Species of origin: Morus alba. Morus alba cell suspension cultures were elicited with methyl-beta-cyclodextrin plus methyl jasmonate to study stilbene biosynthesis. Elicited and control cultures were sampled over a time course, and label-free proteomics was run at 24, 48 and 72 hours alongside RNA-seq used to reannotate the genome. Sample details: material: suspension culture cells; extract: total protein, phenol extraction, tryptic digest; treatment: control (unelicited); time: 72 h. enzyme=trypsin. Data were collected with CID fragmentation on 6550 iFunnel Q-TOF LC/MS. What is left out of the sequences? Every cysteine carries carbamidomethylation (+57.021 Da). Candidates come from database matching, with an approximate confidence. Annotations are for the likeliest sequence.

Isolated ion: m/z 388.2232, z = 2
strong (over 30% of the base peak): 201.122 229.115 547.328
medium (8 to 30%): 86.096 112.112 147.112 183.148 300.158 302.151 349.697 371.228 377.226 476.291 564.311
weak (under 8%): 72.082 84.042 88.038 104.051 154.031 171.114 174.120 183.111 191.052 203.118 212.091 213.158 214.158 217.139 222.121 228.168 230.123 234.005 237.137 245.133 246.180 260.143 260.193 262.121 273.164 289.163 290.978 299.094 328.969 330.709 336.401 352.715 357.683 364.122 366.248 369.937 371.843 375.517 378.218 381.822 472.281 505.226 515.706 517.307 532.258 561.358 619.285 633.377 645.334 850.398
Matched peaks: imm. V at 72.082 | imm. L/I at 86.096 | a1 at 88.038 | imm. M at 104.051 | y1 at 147.112 | int AV at 171.114 | a2 at 201.122 | b2 at 229.115 | y2 at 246.180 | b3 at 300.158 | int AVM at 302.151 | y6^2 at 330.709 | y3 at 377.226 | y4 at 476.291 | y5 at 547.328
Hits:
#1 DLAVMVK	99%
Modified residues: none | Elemental formula: C34H62N8O10S | Precursor error: +1.1 ppm | Cleavages seen: 6 of 6 | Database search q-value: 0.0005 | Observed mass: 774.432 Da